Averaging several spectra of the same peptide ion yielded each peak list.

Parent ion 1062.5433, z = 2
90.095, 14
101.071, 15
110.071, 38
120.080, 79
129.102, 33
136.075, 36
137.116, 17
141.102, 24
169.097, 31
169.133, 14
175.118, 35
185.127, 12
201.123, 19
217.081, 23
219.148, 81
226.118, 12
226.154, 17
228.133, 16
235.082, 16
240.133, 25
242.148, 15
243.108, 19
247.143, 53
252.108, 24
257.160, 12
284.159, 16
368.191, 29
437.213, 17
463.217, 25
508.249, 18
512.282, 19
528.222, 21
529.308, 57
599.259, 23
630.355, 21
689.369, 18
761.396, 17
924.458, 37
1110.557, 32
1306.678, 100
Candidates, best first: {"FVTDLNQPVSVYMTPKER": "secure, 99%"}
Molecular formula: C95H150N24O29S
Calculated mass: 2123.0721 Da
Order not fixed by the main ion series: F1-V2, T3-D4, L5-Q7, P8-V9, S10-V11, P15-E17
Matched peaks: {"y1": 175.118, "y4": 529.308, "y5": 630.355, "y6": 761.396, "y7": 924.458, "y9": 1110.557, "y11": 1306.678, "b2": 247.143, "b4": 463.217, "y4-17": 512.282, "a2": 219.148, "VT internal": 201.123, "TD internal": 217.081, "QP internal": 226.118, "PK internal": 226.154, "LN internal": 228.133, "NQ internal": 243.108, "PVS internal": 284.159, "imm(Q)": 101.071, "imm(F)": 120.080, "imm(Y)": 136.075}

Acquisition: The sample originates from Escherichia coli. Fragmentation was done with HCD.